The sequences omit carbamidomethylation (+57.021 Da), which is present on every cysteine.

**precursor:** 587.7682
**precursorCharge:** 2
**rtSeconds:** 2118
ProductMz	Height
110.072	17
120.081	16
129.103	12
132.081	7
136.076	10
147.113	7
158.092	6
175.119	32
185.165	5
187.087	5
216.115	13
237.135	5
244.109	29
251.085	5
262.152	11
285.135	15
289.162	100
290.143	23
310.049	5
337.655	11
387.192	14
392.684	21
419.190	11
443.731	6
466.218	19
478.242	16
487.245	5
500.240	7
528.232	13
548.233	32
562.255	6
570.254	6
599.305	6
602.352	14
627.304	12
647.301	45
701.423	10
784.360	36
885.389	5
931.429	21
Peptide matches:
- GWFHVEEDR (confident)
Elemental formula: C53H71N15O16 | Matched intensity: 59% | Protein: 17S U2 SnRNP complex component HTATSF1 (HTATSF1, O43719) | Measured neutral mass: 1173.522 Da | Order not fixed by the main ion series: G1-W2
What each peak is: y5+ = 647.301; y6+ = 784.360; y1+ = 175.119; y4+ = 548.233; b2+ = 244.109; y2+ = 290.143; y7+ = 931.429; y6++ = 392.684; y7++ = 466.218; immonium H = 110.072; immonium F = 120.081; internal FH = 285.135; a2+ = 216.115; b4+ = 528.232; b5+ = 627.304; y3+ = 419.190; a4+ = 500.240; y1-NH3+ = 158.092; b7+ = 885.389; internal HV = 237.135

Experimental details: The biological material was derived from Homo sapiens. Fragmentation: HCD.